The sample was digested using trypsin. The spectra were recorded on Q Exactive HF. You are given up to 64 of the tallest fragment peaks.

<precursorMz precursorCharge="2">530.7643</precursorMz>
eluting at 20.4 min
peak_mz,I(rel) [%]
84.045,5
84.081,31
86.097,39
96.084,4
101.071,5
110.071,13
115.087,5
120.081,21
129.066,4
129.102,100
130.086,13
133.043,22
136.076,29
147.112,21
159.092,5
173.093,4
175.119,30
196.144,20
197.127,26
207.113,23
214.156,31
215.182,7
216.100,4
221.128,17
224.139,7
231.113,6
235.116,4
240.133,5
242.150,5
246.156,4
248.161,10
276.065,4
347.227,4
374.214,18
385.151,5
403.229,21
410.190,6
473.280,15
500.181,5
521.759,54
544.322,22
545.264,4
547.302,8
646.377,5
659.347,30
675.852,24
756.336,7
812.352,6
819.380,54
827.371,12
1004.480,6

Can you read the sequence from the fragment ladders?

Converting the precursor at m/z 530.7643 (2+) to neutral mass gives 1059.514 Da.

y ions in order from the C-terminus, measured from water plus a proton (19.018):
y1 175.119: +156.101 = R
y2 246.156: +71.037 = A
y3 374.214: +128.058 = Q
y4 473.280: +99.066 = V
y5 544.322: +71.042 = A
y6 659.347: +115.025 = D
y7 819.380: +160.033 = C(+57.02)
MH+ minus the last y ion: 241.14 = a gap that fits L/I + Q (order open)

That gives [241.14]C[Carbamidomethyl]DAVQAR; these steps do not settle the rest.

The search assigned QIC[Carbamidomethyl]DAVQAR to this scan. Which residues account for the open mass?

241.14: QI, 241.143 by calculation
Whole peptide: calculated 1059.513 Da, measured 1059.514.

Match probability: 0.99
Peak labels: 175.119 is y1 +R; 246.156 is y2 +A; 374.214 is y3 +Q; 473.280 is y4 +V; 544.322 is y5 +A; 659.347 is y6 +D; 819.380 is y7 +C[Carbamidomethyl]; 410.190 is y7 2+; 242.150 is b2 +QI; 224.139 is b2-H2O; 385.151 is b3-NH3; 500.181 is b4-NH3; 101.071 is a1; 214.156 is a2; 521.759 is precursor-H2O 2+; 84.045 is Q-NH3 immonium; 86.097 is L/I immonium; 133.043 is C(cam) immonium